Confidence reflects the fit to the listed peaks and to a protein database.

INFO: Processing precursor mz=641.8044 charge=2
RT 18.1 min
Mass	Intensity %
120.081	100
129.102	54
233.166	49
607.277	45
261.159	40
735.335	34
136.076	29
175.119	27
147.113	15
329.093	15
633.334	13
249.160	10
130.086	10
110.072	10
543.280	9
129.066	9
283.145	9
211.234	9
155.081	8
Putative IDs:
- LFTDAGAPM(+15.99)ESK (90%)
Error: +2.4 ppm; Bond coverage: 4 of 11; Protein: Solute carrier family 4 member 11 (Slc4a11, A2AJN7); Protein's organism: Mus musculus; Residues the ladder does not order: L1-F2, T3-A5, G6-A7, P8-S11
Annotated peaks: 120.08 immonium F | 129.07 int AG | 129.10 y(1)-H2O | 130.09 y(1)-NH3 | 147.11 y(1) | 233.17 a(2) | 261.16 b(2) | 543.28 y(5)-CH4SO | 607.28 y(5) | 735.34 y(7)

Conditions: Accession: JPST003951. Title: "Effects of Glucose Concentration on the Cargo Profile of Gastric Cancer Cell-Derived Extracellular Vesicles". This sample is of Mus musculus origin. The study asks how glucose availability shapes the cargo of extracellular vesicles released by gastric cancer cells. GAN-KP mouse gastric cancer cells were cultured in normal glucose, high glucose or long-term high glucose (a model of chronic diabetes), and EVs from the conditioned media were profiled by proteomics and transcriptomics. Conditions of this sample: strain: GAN-KP gastric cancer cells; material: extracellular vesicles from conditioned medium. Cleavage enzyme: trypsin. Measured on Q Exactive.